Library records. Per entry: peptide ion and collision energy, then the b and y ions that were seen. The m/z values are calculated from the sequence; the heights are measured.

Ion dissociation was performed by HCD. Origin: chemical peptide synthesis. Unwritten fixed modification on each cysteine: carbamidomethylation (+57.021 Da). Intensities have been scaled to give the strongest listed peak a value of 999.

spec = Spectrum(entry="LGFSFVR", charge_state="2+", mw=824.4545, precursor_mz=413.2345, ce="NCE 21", ms2=[(712.3777,999,"y6"),(655.3562,552,"y5"),(508.2878,533,"y4"),(171.1128,284,"b2"),(328.1818,245,"y5++"),(421.2558,180,"y3"),(318.1812,59,"b3"),(175.1190,40,"y1"),(274.1874,37,"y2"),(405.2133,23,"b4"),(552.2817,5,"b5"),(356.6925,3,"y6++"),(651.3501,2,"b6"),(254.6475,2,"y4++")])

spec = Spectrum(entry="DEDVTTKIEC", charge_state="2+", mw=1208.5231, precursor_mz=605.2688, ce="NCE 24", ms2=[(360.1038,999,"b3"),(751.3655,981,"y6"),(245.0768,446,"b2"),(179.0485,421,"y1"),(965.4608,334,"y8"),(650.3178,272,"y5"),(459.1722,227,"b4"),(1031.4891,195,"b9"),(850.4339,185,"y7"),(902.4465,125,"b8"),(549.2701,118,"y4"),(308.0911,112,"y2"),(560.2198,97,"b5"),(421.1751,50,"y3"),(789.3625,25,"b7"),(661.2675,20,"b6"),(516.2482,13,"b9++"),(483.2340,10,"y8++"),(376.1864,8,"y6++"),(547.7554,4,"y9++"),(425.7206,4,"y7++")])

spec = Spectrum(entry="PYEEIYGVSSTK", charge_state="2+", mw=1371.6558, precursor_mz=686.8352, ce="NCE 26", ms2=[(1112.5470,999,"y10"),(741.3777,798,"y7"),(261.1234,652,"b2"),(519.2086,502,"b4"),(390.1660,414,"b3"),(578.3144,398,"y6"),(983.5044,395,"y9"),(1275.6104,312,"y11"),(854.4618,280,"y8"),(632.2926,257,"b5"),(422.2245,179,"y4"),(147.1128,85,"y1"),(795.3560,79,"b6"),(521.2930,60,"y5"),(248.1605,42,"y2")])

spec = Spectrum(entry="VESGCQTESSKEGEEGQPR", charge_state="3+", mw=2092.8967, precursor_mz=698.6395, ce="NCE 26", ms2=[(933.4001,999,"y17++"),(229.1183,319,"b2"),(889.8842,136,"y16++"),(997.9214,128,"y18++"),(717.3288,80,"y13++"),(781.3581,66,"y14++"),(602.2836,55,"y11++"),(861.3734,55,"y15++"),(316.1503,49,"b3"),(666.8049,47,"y12++"),(772.3584,41,"y7"),(690.2908,24,"b13++"),(586.2944,23,"y5"),(457.2518,22,"y4"),(558.7676,21,"y10++"),(272.1717,19,"y2"),(901.4010,16,"y8"),(661.7801,16,"b12++"),(661.2610,15,"b6"),(373.1718,10,"b4"),(911.8734,10,"b17++"),(715.3369,10,"y6"),(754.8121,8,"b14++")])

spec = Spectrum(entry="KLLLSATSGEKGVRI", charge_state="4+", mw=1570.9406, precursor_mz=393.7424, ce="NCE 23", ms2=[(473.7694,999,"y9++"),(552.8040,764,"y11++"),(509.2880,652,"y10++"),(423.2456,624,"y8++"),(355.2704,511,"b3"),(468.3544,334,"b4"),(379.7296,175,"y7++"),(132.1019,130,"y1"),(555.3865,105,"b5"),(444.2929,102,"y4"),(316.1821,86,"y9+++"),(500.7873,82,"b10++"),(626.4236,82,"b6"),(368.8718,65,"y11+++"),(242.1863,58,"b2"),(572.3879,40,"y5"),(282.4995,36,"y8+++"),(845.4839,33,"y8"),(758.4519,30,"y7"),(286.6976,22,"y5++"),(288.2030,21,"y2"),(278.1969,21,"b5++"),(609.3461,17,"y12++"),(364.2393,15,"b7++"),(946.5316,11,"y9")])

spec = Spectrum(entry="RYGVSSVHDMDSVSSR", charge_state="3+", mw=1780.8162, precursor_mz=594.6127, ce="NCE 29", ms2=[(501.2436,999,"b9++"),(749.3940,818,"b7"),(896.3778,694,"y8"),(517.2220,689,"y9++"),(650.3104,506,"y6"),(650.3256,506,"b6"),(781.3509,400,"y7"),(443.7301,397,"b8++"),(535.2834,301,"y5"),(566.7562,231,"y10++"),(566.7639,231,"b10++"),(624.2773,224,"b11++"),(175.1190,204,"y1"),(1033.4368,138,"y9"),(703.3224,136,"y13++"),(760.8436,130,"b14++"),(667.7933,98,"b12++"),(448.2514,89,"y4"),(349.1830,83,"y3"),(653.7883,58,"y12++")])

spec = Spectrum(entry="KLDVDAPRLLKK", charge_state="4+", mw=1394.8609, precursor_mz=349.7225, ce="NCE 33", ms2=[(357.2133,999,"b3"),(147.1128,983,"y1"),(377.7685,895,"y6++"),(413.2871,452,"y7++"),(571.3086,402,"b5"),(456.2816,373,"b4"),(470.8005,348,"y8++"),(754.5298,265,"y6"),(242.1863,234,"b2"),(275.2078,218,"y2"),(130.1021,182,"y3+++"),(252.1814,92,"y6+++"),(657.4770,62,"y5"),(501.3759,53,"y4"),(825.5669,47,"y7"),(940.5938,40,"y8"),(388.2918,32,"y3")])

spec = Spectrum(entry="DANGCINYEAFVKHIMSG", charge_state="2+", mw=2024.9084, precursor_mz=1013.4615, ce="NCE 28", ms2=[(866.9092,999,"b15++"),(932.4294,778,"b16++"),(672.3497,714,"y6"),(920.4294,576,"y16++"),(544.2548,544,"y5"),(989.5237,538,"y9"),(918.4866,530,"y8"),(863.4080,521,"y15++"),(810.3672,498,"b14++"),(975.9455,441,"b17++"),(358.1357,411,"b4"),(1118.5663,407,"y10"),(518.1664,398,"b5"),(1395.6726,390,"y12"),(771.4182,369,"y7"),(955.9480,361,"y17++"),(1281.6296,267,"y11"),(631.2504,198,"b6"),(834.8973,191,"y14++"),(908.3567,184,"b8"),(187.0713,155,"b2"),(745.2933,121,"b7"),(1037.3993,121,"b9"),(1354.5732,84,"b12"),(407.1959,79,"y4"),(698.3399,79,"y12++"),(294.1118,76,"y3"),(754.8820,76,"y13++"),(1108.4364,73,"b10"),(301.1143,71,"b3")])